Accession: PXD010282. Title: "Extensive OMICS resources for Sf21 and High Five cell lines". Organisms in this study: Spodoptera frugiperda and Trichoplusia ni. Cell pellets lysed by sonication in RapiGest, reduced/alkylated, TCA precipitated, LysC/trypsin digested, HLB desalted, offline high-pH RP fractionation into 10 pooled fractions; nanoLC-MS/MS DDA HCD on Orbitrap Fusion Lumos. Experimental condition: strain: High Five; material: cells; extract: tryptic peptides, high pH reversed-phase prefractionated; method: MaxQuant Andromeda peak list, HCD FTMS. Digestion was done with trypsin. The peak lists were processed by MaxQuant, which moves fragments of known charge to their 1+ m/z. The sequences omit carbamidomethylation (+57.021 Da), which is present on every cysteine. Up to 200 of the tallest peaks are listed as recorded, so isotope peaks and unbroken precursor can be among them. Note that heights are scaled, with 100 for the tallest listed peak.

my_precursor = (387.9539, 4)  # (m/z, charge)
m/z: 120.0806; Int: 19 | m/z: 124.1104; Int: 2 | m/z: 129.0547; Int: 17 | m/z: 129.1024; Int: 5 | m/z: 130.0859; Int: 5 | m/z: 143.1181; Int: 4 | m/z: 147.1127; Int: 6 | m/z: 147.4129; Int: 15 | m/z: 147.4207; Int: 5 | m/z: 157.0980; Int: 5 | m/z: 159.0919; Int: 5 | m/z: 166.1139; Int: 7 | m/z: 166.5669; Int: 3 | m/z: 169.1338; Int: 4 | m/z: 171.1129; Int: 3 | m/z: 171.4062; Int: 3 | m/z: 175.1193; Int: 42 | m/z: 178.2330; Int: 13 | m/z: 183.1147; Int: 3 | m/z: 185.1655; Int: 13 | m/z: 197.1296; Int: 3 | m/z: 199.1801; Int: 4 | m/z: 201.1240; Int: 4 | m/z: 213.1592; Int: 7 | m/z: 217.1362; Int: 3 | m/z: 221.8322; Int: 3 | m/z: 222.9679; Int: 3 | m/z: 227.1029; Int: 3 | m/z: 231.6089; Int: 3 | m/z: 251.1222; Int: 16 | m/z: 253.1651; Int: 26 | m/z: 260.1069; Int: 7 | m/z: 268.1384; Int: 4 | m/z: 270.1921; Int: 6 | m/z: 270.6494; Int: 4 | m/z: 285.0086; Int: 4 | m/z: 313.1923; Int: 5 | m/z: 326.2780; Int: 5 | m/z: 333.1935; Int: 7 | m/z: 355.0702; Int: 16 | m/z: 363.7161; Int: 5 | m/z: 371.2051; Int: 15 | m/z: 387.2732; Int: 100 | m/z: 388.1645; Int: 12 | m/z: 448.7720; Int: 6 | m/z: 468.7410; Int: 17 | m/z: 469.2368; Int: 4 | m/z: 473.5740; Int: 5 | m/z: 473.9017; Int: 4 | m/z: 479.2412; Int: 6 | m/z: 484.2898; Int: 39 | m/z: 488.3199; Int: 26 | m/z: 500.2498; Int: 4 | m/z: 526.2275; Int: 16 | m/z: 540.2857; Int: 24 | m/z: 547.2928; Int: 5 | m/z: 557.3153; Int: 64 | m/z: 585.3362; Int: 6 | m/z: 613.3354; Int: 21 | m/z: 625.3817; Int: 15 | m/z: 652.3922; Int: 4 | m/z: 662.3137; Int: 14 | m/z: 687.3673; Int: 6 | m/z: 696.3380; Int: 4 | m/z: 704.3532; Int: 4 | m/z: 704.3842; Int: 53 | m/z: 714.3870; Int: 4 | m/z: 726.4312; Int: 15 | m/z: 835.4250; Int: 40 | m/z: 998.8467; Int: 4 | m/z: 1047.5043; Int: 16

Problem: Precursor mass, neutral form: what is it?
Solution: It comes to 1547.786 Da, via (m/z − 1.00728) × 4.

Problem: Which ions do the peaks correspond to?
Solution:
- y1, 175.1193
- y2^2, 166.1139
- y4, 557.3153
- y5, 704.3842
- y6, 835.4250
- y7^2, 468.7410
- y11^3, 479.2412
- b2, 270.1921
- b4, 484.2898
- b5, 613.3354
- b6, 714.3870
- y4-NH3, 540.2857
- y4-NH3^2, 270.6494
- y8-H2O, 1047.5043
- b2-NH3, 253.1651
- a5, 585.3362
- internal PE, 227.1029
- internal RVD, 371.2051
- internal RVDE, 500.2498
- immonium F, 120.0806

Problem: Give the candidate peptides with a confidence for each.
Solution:
- IRVDETMFPERR, probability 99%

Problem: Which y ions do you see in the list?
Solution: y1, y2, y4, y5, y6, y7 and y11.

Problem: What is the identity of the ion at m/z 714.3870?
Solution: That's b6 at m/z 714.3870, in other words the first 6 residues (IRVDET), charge 1+.